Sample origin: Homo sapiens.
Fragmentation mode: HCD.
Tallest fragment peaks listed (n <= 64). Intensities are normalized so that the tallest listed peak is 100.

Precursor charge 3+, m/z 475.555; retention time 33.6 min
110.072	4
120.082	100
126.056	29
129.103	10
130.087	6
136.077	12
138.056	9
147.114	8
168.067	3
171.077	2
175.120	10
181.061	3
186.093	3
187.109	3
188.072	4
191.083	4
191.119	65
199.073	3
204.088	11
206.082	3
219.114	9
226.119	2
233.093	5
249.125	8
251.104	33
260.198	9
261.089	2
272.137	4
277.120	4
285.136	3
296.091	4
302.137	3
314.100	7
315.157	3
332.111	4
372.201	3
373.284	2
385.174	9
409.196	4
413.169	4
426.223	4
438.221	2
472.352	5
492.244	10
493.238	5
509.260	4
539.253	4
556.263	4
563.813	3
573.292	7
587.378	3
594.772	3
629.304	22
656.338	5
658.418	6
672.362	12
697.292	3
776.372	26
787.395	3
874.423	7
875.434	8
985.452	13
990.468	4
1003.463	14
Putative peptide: AFESDVFHN[+0.9840]RTT
Assignment confidence: 0.99
Monoisotopic mass: 1423.6368 Da
Share of listed intensity explained: 51%
Cleavages seen: 7 of 11
Protein match: TRAF-type zinc finger domain-containing protein 1 (TRAFD1, O14545)
Position in protein: 188-199
Protein's organism: Homo sapiens
Residues whose order the peaks leave open: A1-F2, N9-T12
Ion assignments: immonium H (110.072), immonium F (120.082), a2 (191.119), b2 (219.114), internal-FE-CO (249.125), internal-N[+0.9840]R (272.137), internal-FE (277.120), internal-FH (285.136), internal-SDV (302.137), internal-ESD-H2O (314.100), y5 2+ (315.157), internal-ESD (332.111), internal-HN[+0.9840]R (409.196), y7 2+ (438.221), y4 (492.244), y9 2+ (539.253), internal-FHN[+0.9840]R (556.263), y10-H2O 2+ (594.772), y5 (629.304), y6 (776.372), y7 (875.434), y8 (990.468)